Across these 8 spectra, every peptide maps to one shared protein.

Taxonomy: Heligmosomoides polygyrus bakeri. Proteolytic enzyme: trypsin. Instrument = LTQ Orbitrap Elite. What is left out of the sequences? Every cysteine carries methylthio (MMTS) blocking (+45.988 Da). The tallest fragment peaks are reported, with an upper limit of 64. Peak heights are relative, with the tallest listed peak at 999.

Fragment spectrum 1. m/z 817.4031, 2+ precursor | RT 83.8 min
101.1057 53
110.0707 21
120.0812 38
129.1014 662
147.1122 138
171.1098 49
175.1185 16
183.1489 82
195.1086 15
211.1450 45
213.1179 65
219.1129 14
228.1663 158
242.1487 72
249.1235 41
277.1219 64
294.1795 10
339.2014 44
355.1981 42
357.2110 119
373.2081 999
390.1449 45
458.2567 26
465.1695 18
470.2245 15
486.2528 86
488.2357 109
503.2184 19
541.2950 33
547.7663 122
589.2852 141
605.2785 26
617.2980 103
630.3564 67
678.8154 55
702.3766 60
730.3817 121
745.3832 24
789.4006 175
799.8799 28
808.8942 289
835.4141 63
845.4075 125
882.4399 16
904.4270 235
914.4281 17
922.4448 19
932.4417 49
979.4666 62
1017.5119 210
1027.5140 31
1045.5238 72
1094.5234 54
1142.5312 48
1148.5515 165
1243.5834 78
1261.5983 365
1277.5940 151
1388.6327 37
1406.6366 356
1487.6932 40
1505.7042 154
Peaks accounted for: {"y1 +K": 147.11, "y3 +PE": 373.21, "y4 +D": 488.24, "y5 +T": 589.29, "y7 +SI": 789.40, "y8 +D": 904.43, "y9 +I": 1017.51, "y10 +M": 1148.55, "y11 +E": 1277.59, "y12 +E": 1406.64, "y13 +V": 1505.70, "b3 +KVE": 357.21, "b4 +E": 486.25, "b5 +M": 617.30, "b6 +I": 730.38, "b7 +D": 845.41, "b8 +S": 932.44, "b9 +I": 1045.52, "b11 +TD": 1261.60, "b13 +PE": 1487.69, "y1-H2O": 129.10, "y3-H2O": 355.20, "y4-H2O": 470.22, "y12-H2O": 1388.63, "b2-NH3": 211.15, "b3-H2O": 339.20, "b8-H2O": 914.43, "b9-H2O": 1027.51, "b11-H2O": 1243.58, "a1": 101.11, "parent-NH3++": 808.89, "int. EEMI": 503.22}
Match: KVEEMIDSITDPEK
Confidence: 99%

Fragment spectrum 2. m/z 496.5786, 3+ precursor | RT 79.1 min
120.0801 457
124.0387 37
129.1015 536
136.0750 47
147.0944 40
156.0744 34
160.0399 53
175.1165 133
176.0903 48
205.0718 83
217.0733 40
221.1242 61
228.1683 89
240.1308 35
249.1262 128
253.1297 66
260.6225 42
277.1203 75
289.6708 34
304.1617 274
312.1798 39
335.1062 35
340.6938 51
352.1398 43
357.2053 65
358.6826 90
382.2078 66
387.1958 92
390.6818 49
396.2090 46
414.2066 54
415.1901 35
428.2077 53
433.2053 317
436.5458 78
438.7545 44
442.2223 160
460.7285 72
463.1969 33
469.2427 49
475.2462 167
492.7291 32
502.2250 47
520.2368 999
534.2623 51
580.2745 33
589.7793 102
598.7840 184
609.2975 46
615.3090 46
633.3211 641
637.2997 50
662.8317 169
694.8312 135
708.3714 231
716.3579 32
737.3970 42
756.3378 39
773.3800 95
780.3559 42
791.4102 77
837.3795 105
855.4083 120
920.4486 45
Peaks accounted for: {"y1 +R": 175.12, "y2 +E": 304.16, "y3 +E": 433.21, "y4 +S": 520.24, "y4++": 260.62, "y5 +L": 633.32, "y6 +M[+15.9949]": 780.36, "y6++": 390.68, "y7 +G": 837.38, "y8++ +F": 492.73, "y11++ +KEF": 694.83, "b2 +VK": 228.17, "b6": 708.37, "b7 +M[+15.9949]": 855.41, "b7++": 428.21, "y3-H2O": 415.19, "y4-H2O": 502.23, "y5-H2O": 615.31, "y6-CH4SO": 716.36, "y6-CH4SO++": 358.68, "y7-CH4SO": 773.38, "y8-CH4SO": 920.45, "y8-CH4SO++": 460.73, "y11-CH4SO++": 662.83, "b7-CH4SO": 791.41, "parent-CH4SO+++": 475.25, "int. EF-CO": 249.13, "int. EF": 277.12, "imm(F)": 120.08}
Match: VKEFFGM[+15.9949]LSEER
Confidence: 99%

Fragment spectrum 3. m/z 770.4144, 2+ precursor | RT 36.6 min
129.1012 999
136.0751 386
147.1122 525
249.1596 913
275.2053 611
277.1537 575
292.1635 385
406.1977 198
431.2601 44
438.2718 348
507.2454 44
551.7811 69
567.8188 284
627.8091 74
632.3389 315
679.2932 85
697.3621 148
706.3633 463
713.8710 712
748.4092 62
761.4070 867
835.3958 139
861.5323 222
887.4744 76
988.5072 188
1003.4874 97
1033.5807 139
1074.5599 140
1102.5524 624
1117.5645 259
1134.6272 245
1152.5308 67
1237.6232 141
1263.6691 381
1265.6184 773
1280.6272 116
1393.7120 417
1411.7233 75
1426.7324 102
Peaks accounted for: {"y1 +K": 147.11, "y2 +K": 275.21, "y3 +Y": 438.27, "y7": 861.53, "y9 +GD": 1033.58, "y10 +T": 1134.63, "y10++": 567.82, "y11 +E": 1263.67, "y11++": 632.34, "y12 +Y": 1426.73, "y12++": 713.87, "b2 +IY": 277.15, "b3 +E": 406.20, "b4 +T": 507.25, "b6 +GD": 679.29, "b7 +R": 835.40, "b9 +PA": 1003.49, "b10 +V": 1102.55, "b10++": 551.78, "b11 +Y": 1265.62, "b12 +K": 1393.71, "b12++": 697.36, "y1-H2O": 129.10, "a2": 249.16, "a10": 1074.56, "a11": 1237.62, "parent-H2O++": 761.41, "int. YK": 292.16, "imm(Y)": 136.08}
Match: IYETGDRPAVYKK
Confidence: 99%

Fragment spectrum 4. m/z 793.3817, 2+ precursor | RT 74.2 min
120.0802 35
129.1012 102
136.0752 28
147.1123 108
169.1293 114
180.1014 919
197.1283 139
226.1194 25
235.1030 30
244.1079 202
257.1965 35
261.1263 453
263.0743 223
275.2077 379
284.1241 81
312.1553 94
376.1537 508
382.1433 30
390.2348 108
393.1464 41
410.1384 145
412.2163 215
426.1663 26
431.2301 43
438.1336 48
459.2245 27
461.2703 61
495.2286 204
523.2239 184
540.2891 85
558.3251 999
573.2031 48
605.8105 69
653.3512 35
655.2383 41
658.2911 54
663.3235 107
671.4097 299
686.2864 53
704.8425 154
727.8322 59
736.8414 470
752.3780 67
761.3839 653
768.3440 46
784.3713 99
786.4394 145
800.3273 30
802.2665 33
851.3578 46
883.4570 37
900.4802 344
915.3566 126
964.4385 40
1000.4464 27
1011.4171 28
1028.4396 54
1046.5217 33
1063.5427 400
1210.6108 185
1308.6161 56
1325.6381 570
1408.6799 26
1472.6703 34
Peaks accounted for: {"y1 +K": 147.11, "y2 +K": 275.21, "y3 +D": 390.23, "y4 +A": 461.27, "y5 +P": 558.33, "y6 +L": 671.41, "y7 +D": 786.44, "y8 +N": 900.48, "y9 +Y": 1063.54, "y10 +F": 1210.61, "y10++": 605.81, "y11 +D": 1325.64, "y11++": 663.32, "y12 +M[+15.9949]": 1472.67, "y12++": 736.84, "b2 +IM[+15.9949]": 261.13, "b3 +D": 376.15, "b4 +F": 523.22, "b5 +Y": 686.29, "b6 +N": 800.33, "b7 +D": 915.36, "b8 +L": 1028.44, "y1-H2O": 129.10, "y2-H2O": 257.20, "y8-NH3": 883.46, "y9-NH3": 1046.52, "y11-NH3": 1308.62, "y12-CH4SO": 1408.68, "y12-CH4SO++": 704.84, "y12-H2O++": 727.83, "b2-CH4SO": 197.13, "b3-CH4SO": 312.16, "b4-CH4SO": 459.22, "b7-CH4SO": 851.36, "b8-CH4SO": 964.44, "b8-NH3": 1011.42, "a4": 495.23, "a5": 658.29, "a8": 1000.45, "parent-CH4SO++": 761.38, "parent-H2O++": 784.37, "int. PAD": 284.12, "int. M[+15.9949]DF": 410.14, "int. PADK": 412.22, "int. DFY": 426.17, "int. M[+15.9949]DFY": 573.20, "imm(F)": 120.08, "imm(Y)": 136.08}
Match: IM[+15.9949]DFYNDLPADKK
Confidence: 99%

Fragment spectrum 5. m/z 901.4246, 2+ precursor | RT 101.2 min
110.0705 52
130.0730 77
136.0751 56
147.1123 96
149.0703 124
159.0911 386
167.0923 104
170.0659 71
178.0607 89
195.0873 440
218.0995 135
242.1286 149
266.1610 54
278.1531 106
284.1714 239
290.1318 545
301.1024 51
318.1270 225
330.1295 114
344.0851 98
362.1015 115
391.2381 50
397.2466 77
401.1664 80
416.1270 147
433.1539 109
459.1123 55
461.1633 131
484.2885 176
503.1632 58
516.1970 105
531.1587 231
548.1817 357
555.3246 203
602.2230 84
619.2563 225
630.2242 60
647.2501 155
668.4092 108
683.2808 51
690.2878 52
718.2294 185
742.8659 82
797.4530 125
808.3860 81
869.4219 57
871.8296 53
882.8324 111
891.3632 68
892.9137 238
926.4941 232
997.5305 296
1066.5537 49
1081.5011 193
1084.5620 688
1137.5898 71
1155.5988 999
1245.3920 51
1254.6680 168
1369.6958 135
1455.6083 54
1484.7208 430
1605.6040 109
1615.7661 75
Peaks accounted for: {"y1 +K": 147.11, "y2 +H": 284.17, "y4 +SL": 484.29, "y5 +A": 555.32, "y6 +I": 668.41, "y7 +E": 797.45, "y8 +E": 926.49, "y9 +A": 997.53, "y10 +S": 1084.56, "y11 +A": 1155.60, "y12 +V": 1254.67, "y13 +D": 1369.70, "y14 +D": 1484.72, "y14++": 742.87, "y15 +M": 1615.77, "y15++": 808.39, "b2 +WM": 318.13, "b3 +D": 433.15, "b4 +D": 548.18, "b5 +V": 647.25, "y2-H2O": 266.16, "y10-H2O": 1066.55, "y11-H2O": 1137.59, "a2": 290.13, "a5": 619.26, "parent-NH3++": 892.91, "int. DDV": 330.13, "int. MDD": 362.10, "int. DDVA": 401.17, "imm(H)": 110.07, "imm(W)": 159.09}
Match: WMDDVASAEEIASLHK
Confidence: 99%

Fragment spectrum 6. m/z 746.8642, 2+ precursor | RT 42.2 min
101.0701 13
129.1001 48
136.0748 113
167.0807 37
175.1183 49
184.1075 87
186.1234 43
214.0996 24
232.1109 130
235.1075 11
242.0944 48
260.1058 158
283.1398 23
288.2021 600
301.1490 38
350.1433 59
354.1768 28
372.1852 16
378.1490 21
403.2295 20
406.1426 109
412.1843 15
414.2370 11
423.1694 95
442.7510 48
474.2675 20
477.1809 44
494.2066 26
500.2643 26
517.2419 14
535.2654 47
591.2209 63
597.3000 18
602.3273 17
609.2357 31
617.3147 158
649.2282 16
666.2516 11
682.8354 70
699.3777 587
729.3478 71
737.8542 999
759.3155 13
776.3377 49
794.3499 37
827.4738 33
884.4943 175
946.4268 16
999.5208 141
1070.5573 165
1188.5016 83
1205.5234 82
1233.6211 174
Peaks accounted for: {"y1 +R": 175.12, "y2 +I": 288.20, "y3 +D": 403.23, "y4 +A": 474.27, "y5 +Q": 602.33, "y6 +P": 699.38, "y7 +K": 827.47, "y7++": 414.24, "y8 +G": 884.49, "y8++": 442.75, "y9 +D": 999.52, "y9++": 500.26, "y10 +A": 1070.56, "y11 +Y": 1233.62, "y11++": 617.31, "y12++ +M": 682.84, "b2 +QM": 260.11, "b3 +Y": 423.17, "b4 +A": 494.21, "b5 +D": 609.24, "b6 +G": 666.25, "b7 +K": 794.35, "b11": 1205.52, "b2-H2O": 242.09, "b3-NH3": 406.14, "b4-NH3": 477.18, "b5-H2O": 591.22, "b6-NH3": 649.23, "b7-H2O": 776.34, "b11-NH3": 1188.50, "a1": 101.07, "a2": 232.11, "parent-H2O++": 737.85, "int. GK": 186.12, "int. YA": 235.11, "int. DGK": 301.15, "int. ADGK": 372.19, "int. PQAD": 412.18, "imm(Y)": 136.07}
Match: QMYADGKPQADIR
Confidence: 99%

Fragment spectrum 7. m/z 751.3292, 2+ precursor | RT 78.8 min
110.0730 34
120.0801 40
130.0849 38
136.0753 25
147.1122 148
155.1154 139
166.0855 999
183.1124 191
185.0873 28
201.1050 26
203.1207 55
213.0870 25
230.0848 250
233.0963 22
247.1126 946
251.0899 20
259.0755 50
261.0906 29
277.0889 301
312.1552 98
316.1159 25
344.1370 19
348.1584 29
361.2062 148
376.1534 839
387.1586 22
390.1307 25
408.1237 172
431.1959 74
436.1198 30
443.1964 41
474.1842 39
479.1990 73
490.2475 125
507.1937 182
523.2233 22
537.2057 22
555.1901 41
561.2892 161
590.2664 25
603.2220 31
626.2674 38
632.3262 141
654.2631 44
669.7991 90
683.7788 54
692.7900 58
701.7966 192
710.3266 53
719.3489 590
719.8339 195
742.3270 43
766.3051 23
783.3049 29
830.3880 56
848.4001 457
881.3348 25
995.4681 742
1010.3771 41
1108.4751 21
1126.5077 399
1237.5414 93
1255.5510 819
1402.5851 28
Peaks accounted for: {"y1 +K": 147.11, "y3 +DV": 361.21, "y4 +E": 490.25, "y5 +A": 561.29, "y6 +A": 632.33, "y8 +ES": 848.40, "y9 +F": 995.47, "y10 +M": 1126.51, "y11 +E": 1255.55, "y12 +M[+15.9949]": 1402.59, "y12++": 701.80, "b2 +VM[+15.9949]": 247.11, "b3 +E": 376.15, "b4 +M": 507.19, "b5 +F": 654.26, "b6 +E": 783.30, "y1-NH3": 130.08, "y8-H2O": 830.39, "y11-H2O": 1237.54, "y12-CH4SO++": 669.80, "y12-H2O++": 692.79, "b2-CH4SO": 183.11, "b3-CH4SO": 312.16, "b4-CH4SO": 443.20, "b5-CH4SO": 590.27, "a3": 348.16, "a4": 479.20, "a5": 626.27, "parent-H2O++": 742.33, "int. EM-CO": 233.10, "int. EM": 261.09, "int. AED": 316.12, "int. M[+15.9949]EM": 408.12, "int. M[+15.9949]EMF": 555.19, "imm(F)": 120.08}
Match: VM[+15.9949]EMFESAAEDVK
Confidence: 99%

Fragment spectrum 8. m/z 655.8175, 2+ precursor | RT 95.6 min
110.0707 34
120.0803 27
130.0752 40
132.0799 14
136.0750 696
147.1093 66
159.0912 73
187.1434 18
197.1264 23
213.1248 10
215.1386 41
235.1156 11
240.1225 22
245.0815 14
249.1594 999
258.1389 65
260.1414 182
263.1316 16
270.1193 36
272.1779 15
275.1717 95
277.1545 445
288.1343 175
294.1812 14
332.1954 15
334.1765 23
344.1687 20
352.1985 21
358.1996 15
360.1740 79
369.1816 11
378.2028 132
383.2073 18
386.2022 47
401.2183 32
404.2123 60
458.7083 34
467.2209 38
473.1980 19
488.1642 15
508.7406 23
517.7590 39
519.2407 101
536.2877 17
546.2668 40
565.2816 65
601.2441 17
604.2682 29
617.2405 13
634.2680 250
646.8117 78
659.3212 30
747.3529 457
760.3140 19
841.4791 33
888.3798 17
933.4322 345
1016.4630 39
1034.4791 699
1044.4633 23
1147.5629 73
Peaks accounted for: {"y2 +QK": 275.17, "y3 +E": 404.21, "y4 +D": 519.24, "y5 +D": 634.27, "y6 +L": 747.35, "y7 +W": 933.43, "y7++": 467.22, "y8 +T": 1034.48, "y9 +L": 1147.56, "b2 +YL": 277.15, "b3 +T": 378.20, "y3-H2O": 386.20, "y5-NH3": 617.24, "y7-NH3++": 458.71, "y8-H2O": 1016.46, "y8-H2O++": 508.74, "y9-H2O++": 565.28, "b4-H2O": 546.27, "a2": 249.16, "parent-H2O++": 646.81, "int. LT-CO": 187.14, "int. LT-H2O": 197.13, "int. LT": 215.14, "int. TW-CO": 260.14, "int. TW": 288.13, "int. LTW-H2O": 383.21, "int. LTW": 401.22, "int. DDEQ": 488.16, "imm(Y)": 136.08, "imm(W)": 159.09}
Match: YLTWLDDEQK
Confidence: 99%

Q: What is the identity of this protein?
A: F-BAR domain-containing protein (HPBE_LOCUS9834, A0A3P7ZEG5).